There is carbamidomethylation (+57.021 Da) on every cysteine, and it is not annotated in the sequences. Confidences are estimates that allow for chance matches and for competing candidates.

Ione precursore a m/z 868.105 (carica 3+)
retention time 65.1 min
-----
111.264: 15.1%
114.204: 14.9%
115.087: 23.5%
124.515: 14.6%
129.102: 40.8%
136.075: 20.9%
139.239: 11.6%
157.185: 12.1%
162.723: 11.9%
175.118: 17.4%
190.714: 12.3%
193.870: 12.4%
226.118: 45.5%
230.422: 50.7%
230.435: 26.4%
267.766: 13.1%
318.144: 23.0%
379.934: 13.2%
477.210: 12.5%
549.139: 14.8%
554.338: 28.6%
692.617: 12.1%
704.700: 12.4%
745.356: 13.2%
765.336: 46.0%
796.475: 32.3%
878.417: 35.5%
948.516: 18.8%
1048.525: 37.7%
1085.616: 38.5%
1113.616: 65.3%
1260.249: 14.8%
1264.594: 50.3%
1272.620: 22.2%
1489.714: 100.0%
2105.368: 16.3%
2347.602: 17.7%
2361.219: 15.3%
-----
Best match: IRGQVKNPGYPQSEGLLGECMIR, fairly confident, 90%
Mods: only the fixed ones | Elemental formula: C111H184N34O34S2 | Monoisotopic mass: 2601.3156 Da | Explained intensity: 56% | Precursor neutral mass: 2601.293 Da | Order not fixed by the main ion series: I1-V5, K6-N7, P8-Y10, P11-Q12, S13-E14, G15-L16, G18-I22
Assignments: 136.075 Imm-Y, 175.118 y1, 226.118 int(PQ), 318.144 int(PGY), 554.338 b5, 745.356 y13 2+, 765.336 y6, 796.475 b7, 878.417 y7, 1048.525 y9, 1085.616 a10, 1113.616 b10, 1264.594 y11, 1489.714 y13

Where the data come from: Taxon: Homo sapiens. Conditions of this sample: strain: HEK293T; material: cells, streptavidin pull-down of biotinylated proteins; treatment: biotin; dose: 500 µM biotin; time: 3 h biotin labelling; medium: DMEM with 10% fetal bovine serum. The peptides come from proteins digested with trypsin. The mass spectrometer used was LTQ Orbitrap Velos, with HCD as the fragmentation method.